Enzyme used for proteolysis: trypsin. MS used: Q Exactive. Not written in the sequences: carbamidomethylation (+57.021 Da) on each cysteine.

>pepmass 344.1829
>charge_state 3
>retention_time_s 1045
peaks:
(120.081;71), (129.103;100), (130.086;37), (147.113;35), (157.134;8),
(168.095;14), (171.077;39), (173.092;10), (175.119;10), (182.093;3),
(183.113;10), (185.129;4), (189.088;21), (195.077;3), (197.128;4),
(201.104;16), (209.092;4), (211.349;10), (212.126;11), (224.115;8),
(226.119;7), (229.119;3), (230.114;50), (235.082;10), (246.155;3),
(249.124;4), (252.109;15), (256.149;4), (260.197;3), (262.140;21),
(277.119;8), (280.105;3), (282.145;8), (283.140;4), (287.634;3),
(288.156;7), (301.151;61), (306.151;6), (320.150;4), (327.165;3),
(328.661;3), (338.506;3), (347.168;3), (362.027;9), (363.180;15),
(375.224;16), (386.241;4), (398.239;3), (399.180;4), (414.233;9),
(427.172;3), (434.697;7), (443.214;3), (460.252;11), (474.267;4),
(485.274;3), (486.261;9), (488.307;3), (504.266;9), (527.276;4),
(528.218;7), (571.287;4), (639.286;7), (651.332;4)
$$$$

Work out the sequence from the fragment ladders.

The 3+ precursor ion, m/z 344.1829, has neutral mass 1029.527 Da.

y series, read from the C-terminus, starting from water plus a proton (19.018):
y1 147.113: +128.095 = K
y2 262.140: +115.027 = D
y3 375.224: +113.084 = L/I
y4 504.266: +129.042 = E
y5 651.332: +147.066 = F
Between the last y ion and the whole peptide (MH+): 379.20 = a gap, left open

Together the steps give {379.20}FELDK, with each open stretch written as its mass. Leu and Ile weigh the same, so both are written L.

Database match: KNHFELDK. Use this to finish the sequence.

- KNH: calculated 379.197, observed 379.20
The peptide's calculated mass is 1029.524 Da.

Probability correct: 99%
Annotated peaks: 129.103 is y1-18 | 120.081 is F immonium | 130.086 is y1-17 | 147.113 is y1 | 262.140 is y2 | 375.224 is y3 | 363.180 is b3-17 | 486.261 is y4-18 | 504.266 is y4 | 639.286 is b5-17 | 528.218 is NHFE internal | 226.119 is b2-17 | 320.150 is b5-17^2 | 527.276 is b4 | 399.180 is NHF internal | 651.332 is y5 | 182.093 is b3-17^2 | 328.661 is b5^2 | 338.506 is prec-17^3 | 443.214 is y7-17^2